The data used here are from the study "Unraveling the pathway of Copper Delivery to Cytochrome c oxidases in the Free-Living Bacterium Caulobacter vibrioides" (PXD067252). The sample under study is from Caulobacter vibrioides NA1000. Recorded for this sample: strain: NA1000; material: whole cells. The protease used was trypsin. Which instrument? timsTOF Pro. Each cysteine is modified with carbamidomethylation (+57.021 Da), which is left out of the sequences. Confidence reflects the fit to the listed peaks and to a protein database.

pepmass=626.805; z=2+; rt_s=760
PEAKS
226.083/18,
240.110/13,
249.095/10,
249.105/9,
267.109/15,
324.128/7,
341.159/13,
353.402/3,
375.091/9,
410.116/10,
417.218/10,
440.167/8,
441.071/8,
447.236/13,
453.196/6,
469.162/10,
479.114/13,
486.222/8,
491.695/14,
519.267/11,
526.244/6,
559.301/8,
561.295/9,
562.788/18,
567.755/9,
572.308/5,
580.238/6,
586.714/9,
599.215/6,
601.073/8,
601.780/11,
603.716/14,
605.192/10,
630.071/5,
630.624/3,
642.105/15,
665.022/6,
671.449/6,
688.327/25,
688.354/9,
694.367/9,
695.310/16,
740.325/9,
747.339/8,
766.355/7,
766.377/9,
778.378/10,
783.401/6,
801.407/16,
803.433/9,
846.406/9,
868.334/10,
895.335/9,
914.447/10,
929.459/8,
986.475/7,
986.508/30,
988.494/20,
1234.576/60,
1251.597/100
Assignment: EHGQLEAANQR - 0.99
Modified residues: none | Molecular formula: C50H81N19O19 | Explained intensity: 19% | Bond coverage: 6 of 10 | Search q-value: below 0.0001 | Source protein: histidine kinase (CCNA_02978, A0A0H3CC03) | Location: 206-216 | Stretches of unproven order: E1-H2, N9-R11
Peak labels: {"986.51": "y9+", "688.33": "y6+", "801.41": "y7+", "267.11": "b2+", "417.22": "y3+", "249.10": "b2-H2O+", "747.34": "b7-H2O+", "559.30": "y5+", "929.46": "y8+", "324.13": "b3+", "783.40": "y7-H2O+"}